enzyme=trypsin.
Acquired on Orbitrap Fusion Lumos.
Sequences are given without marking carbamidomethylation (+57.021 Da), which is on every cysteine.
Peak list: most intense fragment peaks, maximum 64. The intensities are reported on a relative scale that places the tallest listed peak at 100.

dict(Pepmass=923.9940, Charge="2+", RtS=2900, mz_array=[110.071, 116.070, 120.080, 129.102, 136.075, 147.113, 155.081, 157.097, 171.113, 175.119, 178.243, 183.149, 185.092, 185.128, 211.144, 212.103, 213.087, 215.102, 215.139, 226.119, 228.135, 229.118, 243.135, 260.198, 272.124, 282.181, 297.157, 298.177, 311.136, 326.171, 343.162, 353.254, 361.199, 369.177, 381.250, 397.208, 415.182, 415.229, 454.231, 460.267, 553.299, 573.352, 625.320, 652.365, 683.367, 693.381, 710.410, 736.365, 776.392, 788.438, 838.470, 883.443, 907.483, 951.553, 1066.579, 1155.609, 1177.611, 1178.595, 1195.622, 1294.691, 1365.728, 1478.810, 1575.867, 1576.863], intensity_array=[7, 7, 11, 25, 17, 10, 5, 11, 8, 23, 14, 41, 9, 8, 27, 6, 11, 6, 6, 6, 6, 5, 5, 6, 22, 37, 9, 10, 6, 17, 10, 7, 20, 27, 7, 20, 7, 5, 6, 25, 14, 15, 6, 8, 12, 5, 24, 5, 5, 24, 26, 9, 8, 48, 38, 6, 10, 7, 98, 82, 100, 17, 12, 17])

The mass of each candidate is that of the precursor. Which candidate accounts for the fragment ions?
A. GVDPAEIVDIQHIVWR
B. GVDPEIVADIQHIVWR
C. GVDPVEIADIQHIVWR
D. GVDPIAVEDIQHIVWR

D: GVDPIAVEDIQHIVWR.

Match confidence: 99%
Fragment annotation:
110.071 imm. H
129.102 a2
157.097 b2
171.113 int. AV
175.119 y1
183.149 int. PI-CO
185.092 int. DP-CO
185.128 int. IA
211.144 int. PI
213.087 int. DP
215.102 int. VD
229.118 int. VE
272.124 b3
282.181 int. PIA
326.171 int. DPI
361.199 y2
369.177 b4
381.250 int. PIAV
397.208 int. DPIA
415.182 int. AVED
460.267 y3
553.299 b6
573.352 y4
625.320 int. PIAVED
652.365 b7
683.367 y11++
693.381 y5-NH3
710.410 y5
788.438 y13++
838.470 y6
951.553 y7
1066.579 y8
1177.611 y9-H2O
1178.595 y9-NH3
1195.622 y9
1294.691 y10
1365.728 y11
1478.810 y12
1575.867 y13
1576.863 y13 M+1